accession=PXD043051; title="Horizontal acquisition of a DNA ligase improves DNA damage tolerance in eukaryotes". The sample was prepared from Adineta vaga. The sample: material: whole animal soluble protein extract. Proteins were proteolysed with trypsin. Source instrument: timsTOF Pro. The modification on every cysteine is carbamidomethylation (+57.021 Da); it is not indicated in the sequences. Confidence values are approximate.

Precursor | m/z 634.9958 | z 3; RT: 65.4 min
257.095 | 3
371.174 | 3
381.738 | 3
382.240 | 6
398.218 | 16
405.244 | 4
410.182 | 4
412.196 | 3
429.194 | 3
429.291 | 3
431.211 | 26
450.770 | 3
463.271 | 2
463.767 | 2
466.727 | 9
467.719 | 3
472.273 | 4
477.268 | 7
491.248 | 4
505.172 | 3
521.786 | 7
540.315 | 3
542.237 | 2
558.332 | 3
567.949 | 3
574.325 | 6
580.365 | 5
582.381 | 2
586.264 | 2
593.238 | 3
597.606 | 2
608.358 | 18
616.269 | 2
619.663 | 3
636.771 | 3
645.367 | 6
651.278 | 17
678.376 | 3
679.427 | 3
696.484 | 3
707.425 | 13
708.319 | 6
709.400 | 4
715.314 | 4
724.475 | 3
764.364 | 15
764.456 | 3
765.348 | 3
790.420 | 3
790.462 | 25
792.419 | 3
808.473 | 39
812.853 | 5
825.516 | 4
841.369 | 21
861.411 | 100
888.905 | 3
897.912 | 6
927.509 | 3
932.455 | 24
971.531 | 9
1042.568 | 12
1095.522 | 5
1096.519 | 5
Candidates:
1) IHFPLVTYAPICSQEK	secure, 99%
Calculated mass: 1901.9710 Da; Explained intensity: 72%; Bonds covered: 9 of 15; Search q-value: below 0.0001; Observed mass: 1901.966 Da; Residues whose order the peaks leave open: I1-F3, P4-L5, S13-K16
Fragment ions: 861.411 [y7+] | 808.473 [b7+] | 431.211 [y7++] | 790.462 [b7-H2O+] | 932.455 [y8+] | 608.358 [b5+] | 651.278 [y5+] | 398.218 [b3+] | 764.364 [y6+] | 707.425 [b6+] | 1042.568 [b9+] | 466.727 [y8++] | 971.531 [b8+] | 477.268 [b4-H2O+] | 521.786 [b9++] | 574.325 [int. PLVTY] | 1096.519 [y9+ isotope] | 1095.522 [y9+] | 580.365 [a5+] | 715.314 [int. PICSQE] | 491.248 [y4+] | 505.172 [int. CSQE] | 679.427 [a6+] | 371.174 [int. PIC] | 586.264 [int. PICSQ]